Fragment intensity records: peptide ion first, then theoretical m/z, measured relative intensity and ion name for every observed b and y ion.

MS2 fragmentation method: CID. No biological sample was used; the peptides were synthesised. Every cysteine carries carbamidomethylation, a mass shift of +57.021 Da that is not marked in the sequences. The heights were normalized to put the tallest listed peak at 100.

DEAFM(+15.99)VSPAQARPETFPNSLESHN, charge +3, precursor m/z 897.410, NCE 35
270.120 = 1% (y2)
300.143 = 1% (y5(2+))
316.114 = 4% (b3)
343.659 = 1% (y6(2+))
357.152 = 1% (y3)
449.207 = 1% (y8(2+))
463.182 = 3% (b4)
486.194 = 1% (y4)
522.741 = 1% (y9(2+))
573.265 = 1% (y10(2+))
599.278 = 1% (y5)
610.218 = 5% (b5)
660.306 = 1% (b12(2+))
686.310 = 3% (y6)
686.312 = 3% (y12(2+))
708.832 = 1% (b13(2+))
709.286 = 10% (b6)
764.363 = 8% (y13(2+))
773.354 = 2% (b14(2+))
796.318 = 9% (b7)
799.882 = 7% (y14(2+))
800.353 = 5% (y7)
823.878 = 3% (b15(2+))
863.911 = 6% (y15(2+))
945.938 = 1% (b17(2+))
947.956 = 54% (y17(2+))
964.408 = 1% (b9)
991.472 = 100% (y18(2+))
1041.006 = 50% (y19(2+))
1044.474 = 2% (y9)
1046.476 = 1% (b19(2+))
1092.467 = 2% (b10)
1114.524 = 47% (y20(2+))
1145.522 = 2% (y10)
1163.504 = 3% (b11)
1167.539 = 1% (b21(2+))
1188.058 = 12% (y21(2+))
1223.576 = 6% (y22(2+))
1274.565 = 1% (y11)
1279.584 = 1% (b23(2+))
1319.605 = 1% (b12)
1371.618 = 2% (y12)
1416.658 = 1% (b13)
1527.719 = 1% (y13)
1598.756 = 1% (y14)
1793.816 = 1% (b16)

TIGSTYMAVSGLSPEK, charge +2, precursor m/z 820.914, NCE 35
272.160 = 2% (b3)
276.155 = 2% (y2)
359.193 = 3% (b4)
373.208 = 65% (y3)
444.245 = 1% (y9(2+))
460.240 = 100% (y4)
573.324 = 11% (y5)
591.297 = 2% (y11(2+))
623.304 = 8% (b6)
630.346 = 64% (y6)
685.337 = 3% (y13(2+))
713.848 = 8% (y14(2+))
717.378 = 97% (y7)
770.390 = 4% (y15(2+))
816.446 = 1% (y8)
825.381 = 1% (b8)
887.483 = 58% (y9)
924.450 = 14% (b9)
1011.482 = 14% (b10)
1018.524 = 68% (y10)
1068.503 = 5% (b11)
1181.587 = 79% (y11)
1268.619 = 35% (b13)
1282.635 = 19% (y12)
1365.672 = 2% (b14)
1369.667 = 7% (y13)
1426.688 = 66% (y14)
1494.714 = 6% (b15)
1539.772 = 1% (y15)

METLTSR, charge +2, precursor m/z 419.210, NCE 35
175.119 = 2% (y1)
261.090 = 50% (b2)
262.151 = 7% (y2)
289.169 = 1% (y5(2+))
353.690 = 1% (y6(2+))
362.138 = 10% (b3)
363.199 = 14% (y3)
475.222 = 3% (b4)
476.283 = 14% (y4)
576.270 = 4% (b5)
577.330 = 100% (y5)
663.302 = 1% (b6)
706.373 = 15% (y6)

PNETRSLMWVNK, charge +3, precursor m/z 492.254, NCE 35
147.113 = 2% (y1)
212.103 = 8% (b2)
261.156 = 5% (y2)
273.655 = 1% (y4(2+))
299.651 = 2% (b5(2+))
339.176 = 2% (y5(2+))
341.146 = 6% (b3)
343.167 = 3% (b6(2+))
360.224 = 6% (y3)
399.709 = 5% (b7(2+))
439.234 = 1% (y7(2+))
442.193 = 1% (b4)
465.229 = 6% (b8(2+))
517.284 = 2% (y8(2+))
546.303 = 12% (y4)
558.269 = 17% (b9(2+))
567.808 = 20% (y9(2+))
598.294 = 3% (b5)
607.803 = 4% (b10(2+))
632.329 = 29% (y10(2+))
664.824 = 13% (b11(2+))
677.344 = 11% (y5)
685.326 = 2% (b6)
689.351 = 100% (y11(2+))
790.428 = 1% (y6)
798.410 = 3% (b7)
877.460 = 2% (y7)
929.451 = 6% (b8)
1033.561 = 1% (y8)
1115.530 = 2% (b9)
1134.609 = 1% (y9)
1214.599 = 1% (b10)

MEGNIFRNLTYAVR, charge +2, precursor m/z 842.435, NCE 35
261.090 = 1% (b2)
274.187 = 1% (y2)
318.112 = 1% (b3)
345.224 = 2% (y3)
432.155 = 2% (b4)
481.729 = 1% (b8(2+))
496.785 = 1% (y8(2+))
508.288 = 4% (y4)
538.271 = 1% (b9(2+))
545.239 = 1% (b5)
570.320 = 2% (y9(2+))
609.336 = 5% (y5)
626.862 = 4% (y10(2+))
670.327 = 2% (b11(2+))
683.883 = 2% (y11(2+))
692.307 = 1% (b6)
705.845 = 3% (b12(2+))
712.394 = 100% (y12(2+))
722.420 = 4% (y6)
776.915 = 1% (y13(2+))
836.462 = 7% (y7)
848.408 = 2% (b7)
962.451 = 3% (b8)
992.564 = 1% (y8)
1075.535 = 3% (b9)
1139.632 = 1% (y9)
1176.583 = 3% (b10)
1252.716 = 1% (y10)
1339.646 = 4% (b11)
1366.759 = 1% (y11)
1410.683 = 5% (b12)
1423.781 = 1% (y12)
1509.752 = 12% (b13)

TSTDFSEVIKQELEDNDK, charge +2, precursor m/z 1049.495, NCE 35
376.183 = 20% (y3)
405.162 = 4% (b4)
491.210 = 23% (y4)
552.230 = 5% (b5)
616.312 = 2% (y10(2+))
618.809 = 1% (b11(2+))
620.252 = 21% (y5)
639.262 = 2% (b6)
665.846 = 4% (y11(2+))
683.330 = 1% (b12(2+))
730.367 = 6% (y12(2+))
733.336 = 34% (y6)
768.305 = 6% (b7)
773.883 = 14% (y13(2+))
804.394 = 3% (b14(2+))
847.418 = 86% (y14(2+))
862.379 = 35% (y7)
867.373 = 16% (b8)
904.931 = 10% (y15(2+))
955.455 = 35% (y16(2+))
976.442 = 12% (b17(2+))
980.457 = 18% (b9)
990.437 = 45% (y8)
998.971 = 5% (y17(2+))
1108.552 = 4% (b10)
1118.532 = 100% (y9)
1231.616 = 77% (y10)
1236.611 = 18% (b11)
1330.685 = 45% (y11)
1365.653 = 23% (b12)
1459.728 = 19% (y12)
1478.737 = 17% (b13)
1546.760 = 29% (y13)
1607.780 = 15% (b14)
1693.828 = 4% (y14)
1722.807 = 28% (b15)
1808.855 = 2% (y15)
1836.850 = 4% (b16)
1909.903 = 1% (y16)
1951.877 = 7% (b17)

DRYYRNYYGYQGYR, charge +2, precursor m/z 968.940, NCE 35
272.135 = 1% (b2)
338.182 = 1% (y2)
395.204 = 1% (y3)
435.199 = 1% (b3)
516.238 = 1% (b7(2+))
523.262 = 1% (y4)
535.241 = 1% (y8(2+))
592.262 = 1% (y9(2+))
597.770 = 1% (b8(2+))
598.262 = 1% (b4)
626.281 = 1% (b9(2+))
670.313 = 1% (y10(2+))
686.326 = 1% (y5)
743.347 = 1% (y6)
754.363 = 2% (b5)
771.842 = 1% (b11(2+))
800.352 = 1% (b12(2+))
833.376 = 8% (y12(2+))
868.406 = 1% (b6)
881.884 = 33% (b13(2+))
906.410 = 2% (y7)
911.426 = 100% (y13(2+))
1031.469 = 1% (b7)
1069.474 = 3% (y8)
1183.517 = 4% (y9)
1194.533 = 1% (b8)
1251.554 = 1% (b9)
1339.618 = 1% (y10)
1414.617 = 1% (b10)
1502.681 = 1% (y11)
1542.676 = 1% (b11)
1599.698 = 1% (b12)
1665.745 = 1% (y12)
1762.761 = 1% (b13)

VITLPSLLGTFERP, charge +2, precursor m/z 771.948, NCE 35
272.172 = 3% (y2)
314.207 = 9% (b3)
401.214 = 5% (y3)
410.222 = 4% (y7(2+))
427.292 = 9% (b4)
510.280 = 8% (y9(2+))
524.344 = 4% (b5)
548.283 = 9% (y4)
558.806 = 16% (y10(2+))
611.376 = 56% (b6)
615.348 = 16% (y11(2+))
649.330 = 28% (y5)
665.872 = 13% (y12(2+))
706.352 = 100% (y6)
714.417 = 61% (b13(2+))
722.414 = 10% (y13(2+))
724.460 = 13% (b7)
819.436 = 22% (y7)
837.544 = 17% (b8)
894.566 = 4% (b9)
932.520 = 6% (y8)
995.614 = 32% (b10)
1019.552 = 5% (y9)
1116.605 = 84% (y10)
1142.682 = 7% (b11)
1229.689 = 4% (y11)
1271.725 = 4% (b12)
1330.737 = 9% (y12)
1427.826 = 2% (b13)

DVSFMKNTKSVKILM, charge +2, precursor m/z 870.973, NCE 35
263.142 = 1% (y2)
302.135 = 1% (b3)
376.226 = 1% (y3)
411.694 = 1% (b7(2+))
449.203 = 1% (b4)
460.286 = 1% (y8(2+))
462.218 = 1% (b8(2+))
504.321 = 6% (y4)
517.307 = 1% (y9(2+))
526.266 = 1% (b9(2+))
569.782 = 1% (b10(2+))
580.244 = 4% (b5)
581.355 = 1% (y10(2+))
603.390 = 2% (y5)
619.316 = 2% (b11(2+))
646.875 = 2% (y11(2+))
683.363 = 11% (b12(2+))
690.422 = 4% (y6)
708.339 = 2% (b6)
720.409 = 3% (y12(2+))
739.905 = 59% (b13(2+))
763.925 = 8% (y13(2+))
796.447 = 100% (b14(2+))
813.460 = 11% (y14(2+))
818.517 = 3% (y7)
822.381 = 3% (b7)
919.565 = 2% (y8)
923.429 = 3% (b8)
1033.607 = 7% (y9)
1051.524 = 6% (b9)
1138.556 = 1% (b10)
1161.702 = 5% (y10)
1237.625 = 9% (b11)
1292.743 = 2% (y11)
1365.719 = 3% (b12)
1439.811 = 1% (y12)
1478.804 = 1% (b13)
1526.843 = 1% (y13)
1591.888 = 1% (b14)